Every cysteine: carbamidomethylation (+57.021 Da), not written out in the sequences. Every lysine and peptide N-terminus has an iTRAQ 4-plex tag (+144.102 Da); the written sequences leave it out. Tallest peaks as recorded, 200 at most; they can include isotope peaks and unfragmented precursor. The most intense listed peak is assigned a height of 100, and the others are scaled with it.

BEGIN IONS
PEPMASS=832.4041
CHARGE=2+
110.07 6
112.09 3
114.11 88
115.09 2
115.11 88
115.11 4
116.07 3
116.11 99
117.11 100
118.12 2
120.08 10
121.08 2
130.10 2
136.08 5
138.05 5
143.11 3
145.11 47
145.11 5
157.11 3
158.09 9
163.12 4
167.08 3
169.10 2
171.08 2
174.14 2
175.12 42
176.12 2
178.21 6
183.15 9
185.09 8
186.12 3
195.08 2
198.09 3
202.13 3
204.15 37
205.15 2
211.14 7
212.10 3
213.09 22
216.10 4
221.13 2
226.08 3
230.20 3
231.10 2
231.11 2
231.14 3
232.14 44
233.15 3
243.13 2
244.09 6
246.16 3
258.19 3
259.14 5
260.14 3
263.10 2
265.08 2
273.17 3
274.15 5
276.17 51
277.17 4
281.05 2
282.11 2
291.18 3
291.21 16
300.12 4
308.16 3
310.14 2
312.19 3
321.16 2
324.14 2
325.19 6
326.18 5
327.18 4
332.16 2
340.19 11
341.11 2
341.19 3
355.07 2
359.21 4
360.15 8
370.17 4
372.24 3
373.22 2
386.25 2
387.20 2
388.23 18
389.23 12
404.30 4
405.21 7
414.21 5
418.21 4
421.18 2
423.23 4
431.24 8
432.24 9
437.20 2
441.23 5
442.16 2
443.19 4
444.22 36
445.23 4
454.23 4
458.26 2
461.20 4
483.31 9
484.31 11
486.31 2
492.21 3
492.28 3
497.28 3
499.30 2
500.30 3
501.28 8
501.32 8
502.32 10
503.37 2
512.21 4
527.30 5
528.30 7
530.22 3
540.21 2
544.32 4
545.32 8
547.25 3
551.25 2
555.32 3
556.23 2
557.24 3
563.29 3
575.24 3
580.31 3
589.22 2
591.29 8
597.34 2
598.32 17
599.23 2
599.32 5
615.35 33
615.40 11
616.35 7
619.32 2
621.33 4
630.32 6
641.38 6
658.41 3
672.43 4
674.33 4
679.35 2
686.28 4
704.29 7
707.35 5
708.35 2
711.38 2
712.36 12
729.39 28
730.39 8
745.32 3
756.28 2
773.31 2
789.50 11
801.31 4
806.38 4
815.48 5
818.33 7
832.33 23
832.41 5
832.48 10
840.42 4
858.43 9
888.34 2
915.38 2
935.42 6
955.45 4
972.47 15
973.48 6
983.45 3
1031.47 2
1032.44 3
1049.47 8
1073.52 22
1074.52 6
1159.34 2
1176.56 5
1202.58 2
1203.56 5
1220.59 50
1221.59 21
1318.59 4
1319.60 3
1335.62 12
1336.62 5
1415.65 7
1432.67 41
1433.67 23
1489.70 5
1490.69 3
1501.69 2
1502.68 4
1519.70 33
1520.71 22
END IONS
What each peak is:
* 112.09 = imm. R-NH3
* 114.11 = reporter ion
* 115.11 = reporter ion
* 115.11 = reporter ion
* 116.11 = reporter ion
* 117.11 = reporter ion
* 118.12 = reporter ion isotope
* 120.08 = imm. F
* 121.08 = imm. F isotope
* 145.11 = cleaved tag
* 157.11 = y1-H2O
* 158.09 = y1-NH3
* 175.12 = y1
* 176.12 = y1 isotope
* 183.15 = int. PL-CO
* 185.09 = int. PD-CO
* 198.09 = int. TN-H2O
* 204.15 = a1
* 205.15 = a1 isotope
* 211.14 = int. PL
* 212.10 = int. NP
* 213.09 = int. PD
* 216.10 = int. TN
* 226.08 = int. NE-H2O
* 231.10 = int. ET
* 232.14 = b1
* 233.15 = b1 isotope
* 243.13 = int. LE
* 244.09 = int. NE
* 259.14 = y2-NH3
* 263.10 = int. DF
* 276.17 = y2
* 277.17 = y2 isotope
* 325.19 = int. NPL
* 340.19 = int. PLE
* 341.19 = int. PLE isotope
* 360.15 = int. PDF
* 387.20 = y3-H2O
* 405.21 = y3
* 441.23 = int. PLET
* 444.22 = b3
* 445.23 = b3 isotope
* 454.23 = int. ENPL
* 461.20 = int. PDFT
* 492.21 = int. FTNE
* 563.29 = a4
* 575.24 = int. PDFTN
* 591.29 = b4
* 597.34 = y5-H2O
* 598.32 = y5-NH3
* 599.32 = y5-NH3 isotope
* 615.35 = y5
* 616.35 = y5 isotope
* 674.33 = b5-H2O
* 704.29 = int. PDFTNE
* 711.38 = y6-H2O
* 712.36 = y6-NH3
* 729.39 = y6
* 730.39 = y6 isotope
* 806.38 = b6
* 832.41 = precursor(2+)
* 840.42 = y7-H2O
* 858.43 = y7
* 935.42 = b7
* 955.45 = y8-NH3
* 972.47 = y8
* 973.48 = y8 isotope
* 1032.44 = b8-NH3
* 1049.47 = b8
* 1073.52 = y9
* 1074.52 = y9 isotope
* 1202.58 = y10-H2O
* 1203.56 = y10-NH3
* 1220.59 = y10
* 1221.59 = y10 isotope
* 1318.59 = y11-NH3
* 1319.60 = y11-NH3 isotope
* 1335.62 = y11
* 1336.62 = y11 isotope
* 1415.65 = y12-NH3
* 1432.67 = y12
* 1433.67 = y12 isotope
* 1489.70 = b12
* 1490.69 = b12 isotope
Rank 1: SPDFTNENPLETR
Confidence: high, 99%
Competing matches: -
Precursor mass error: -2.1 ppm; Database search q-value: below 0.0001; Source protein: Sodium/potassium-transporting ATPase subunit alpha-1 (Atp1a1, Q8VDN2); Position in protein: 228-240; Organism: Mus musculus; Order not fixed by the main ion series: P9-L10

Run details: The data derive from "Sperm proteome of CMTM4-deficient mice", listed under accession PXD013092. The sample under study is from Mus musculus. Proteolytic enzyme: trypsin. Measured on Q Exactive.